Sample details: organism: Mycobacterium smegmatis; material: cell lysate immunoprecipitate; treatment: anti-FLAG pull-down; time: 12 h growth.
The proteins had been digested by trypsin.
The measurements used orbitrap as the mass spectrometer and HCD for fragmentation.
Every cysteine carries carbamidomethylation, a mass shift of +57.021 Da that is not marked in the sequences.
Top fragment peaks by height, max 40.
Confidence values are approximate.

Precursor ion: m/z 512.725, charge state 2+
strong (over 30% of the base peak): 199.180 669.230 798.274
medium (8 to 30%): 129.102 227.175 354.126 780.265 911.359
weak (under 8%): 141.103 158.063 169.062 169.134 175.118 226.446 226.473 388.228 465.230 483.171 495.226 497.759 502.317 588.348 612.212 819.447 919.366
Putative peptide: none found